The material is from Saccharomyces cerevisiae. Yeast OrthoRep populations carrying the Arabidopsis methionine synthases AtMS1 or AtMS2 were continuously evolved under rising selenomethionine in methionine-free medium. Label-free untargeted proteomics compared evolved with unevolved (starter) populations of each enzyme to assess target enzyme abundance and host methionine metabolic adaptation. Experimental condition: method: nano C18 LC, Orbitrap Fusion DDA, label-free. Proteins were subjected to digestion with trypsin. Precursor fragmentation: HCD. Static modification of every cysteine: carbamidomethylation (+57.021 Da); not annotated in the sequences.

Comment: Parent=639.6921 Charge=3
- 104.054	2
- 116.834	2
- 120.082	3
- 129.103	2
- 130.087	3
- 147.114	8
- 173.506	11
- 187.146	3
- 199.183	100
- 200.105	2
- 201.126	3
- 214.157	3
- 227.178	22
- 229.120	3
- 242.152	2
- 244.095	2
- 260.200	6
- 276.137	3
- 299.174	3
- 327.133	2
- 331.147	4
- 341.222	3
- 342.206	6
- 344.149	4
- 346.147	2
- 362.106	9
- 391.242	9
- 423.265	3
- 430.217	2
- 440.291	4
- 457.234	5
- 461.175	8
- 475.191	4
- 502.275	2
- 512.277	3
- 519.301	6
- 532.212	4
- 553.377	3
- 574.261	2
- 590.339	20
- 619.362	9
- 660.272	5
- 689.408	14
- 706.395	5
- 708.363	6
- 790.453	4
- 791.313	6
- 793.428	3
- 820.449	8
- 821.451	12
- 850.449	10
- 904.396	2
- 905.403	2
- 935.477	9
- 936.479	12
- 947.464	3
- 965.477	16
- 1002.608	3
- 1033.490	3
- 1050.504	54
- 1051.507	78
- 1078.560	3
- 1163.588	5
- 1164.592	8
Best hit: QIVVIGQTLDGSSPSFLR
Assignment confidence: 0.90
Also possible: n/a
PTMs: none
Formula: C85H141N23O27
Intensity explained: 12%
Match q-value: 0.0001
Taxon: Saccharomyces cerevisiae
Neutral mass: 1916.054 Da
Order not fixed by the main ion series: Q1-I2, G6-T8, P14-R18
Assignments:
- 104.054	2 "none"
- 116.834	2 "none"
- 120.082	3 "imm. F"
- 129.103	2 "none"
- 130.087	3 "none"
- 147.114	8 "none"
- 173.506	11 "none"
- 187.146	3 "none"
- 199.183	100 "none"
- 200.105	2 "none"
- 201.126	3 "none"
- 214.157	3 "a2"
- 227.178	22 "none"
- 229.120	3 "none"
- 242.152	2 "b2"
- 244.095	2 "none"
- 260.200	6 "none"
- 276.137	3 "none"
- 299.174	3 "none"
- 327.133	2 "none"
- 331.147	4 "none"
- 341.222	3 "b3"
- 342.206	6 "none"
- 344.149	4 "none"
- 346.147	2 "none"
- 362.106	9 "none"
- 391.242	9 "none"
- 423.265	3 "b4-NH3"
- 430.217	2 "none"
- 440.291	4 "b4"
- 457.234	5 "none"
- 461.175	8 "none"
- 475.191	4 "none"
- 502.275	2 "none"
- 512.277	3 "none"
- 519.301	6 "none"
- 532.212	4 "none"
- 553.377	3 "b5"
- 574.261	2 "none"
- 590.339	20 "none"
- 619.362	9 "y5"
- 660.272	5 "none"
- 689.408	14 "none"
- 706.395	5 "y6"
- 708.363	6 "none"
- 790.453	4 "none"
- 791.313	6 "none"
- 793.428	3 "y7"
- 820.449	8 "none"
- 821.451	12 "none"
- 850.449	10 "y8"
- 904.396	2 "none"
- 905.403	2 "none"
- 935.477	9 "none"
- 936.479	12 "none"
- 947.464	3 "y9-H2O"
- 965.477	16 "y9"
- 1002.608	3 "none"
- 1033.490	3 "none"
- 1050.504	54 "none"
- 1051.507	78 "none"
- 1078.560	3 "y10"
- 1163.588	5 "none"
- 1164.592	8 "none"